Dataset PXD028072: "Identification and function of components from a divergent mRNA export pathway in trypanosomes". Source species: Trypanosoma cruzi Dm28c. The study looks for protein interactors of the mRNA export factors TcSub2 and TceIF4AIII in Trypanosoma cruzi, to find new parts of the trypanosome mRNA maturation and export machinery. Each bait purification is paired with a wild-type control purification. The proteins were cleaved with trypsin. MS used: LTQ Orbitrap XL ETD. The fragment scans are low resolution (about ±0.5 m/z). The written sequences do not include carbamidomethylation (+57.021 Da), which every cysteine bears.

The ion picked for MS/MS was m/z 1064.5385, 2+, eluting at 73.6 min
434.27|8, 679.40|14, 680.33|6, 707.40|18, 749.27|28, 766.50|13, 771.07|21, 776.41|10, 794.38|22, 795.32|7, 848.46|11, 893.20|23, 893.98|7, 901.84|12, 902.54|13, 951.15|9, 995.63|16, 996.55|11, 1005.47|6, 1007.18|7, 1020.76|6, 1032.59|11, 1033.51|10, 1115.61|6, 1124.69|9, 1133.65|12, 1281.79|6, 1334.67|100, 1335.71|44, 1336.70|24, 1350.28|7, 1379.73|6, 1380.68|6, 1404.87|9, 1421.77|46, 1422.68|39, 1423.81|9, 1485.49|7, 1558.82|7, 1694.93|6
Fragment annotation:
y(12)	1334.67
y(13)	1421.77
y(12)+i	1335.71
y(13)+i	1422.68
y(7)	749.27
y(16)-H2O^2	893.20
b(7)	794.38
y(14)-H2O^2	771.07
b(6)	707.40
y(9)	995.63
a(6)	679.40
a(7)	766.50
b(10)	1133.65
y(9)+i	996.55
y(8)	848.46
b(7)-H2O	776.41
y(10)	1124.69
y(4)	434.27
b(7)+i	795.32
y(14)	1558.82
b(12)	1379.73
b(15)	1694.93
b(12)+i	1380.68
b(10)-H2O	1115.61
Top candidate: [-17.0265]-QITPFHSPLEFVSLDATSR
Match probability: 99%
PTMs: cyclisation to pyroglutamate on the N-terminus
Formula: C97H146N24O30
Calculated mass: 2127.0637 Da
Precursor mass error: -0.6 ppm
Matched intensity: 77%
Cleavages seen: 8 of 18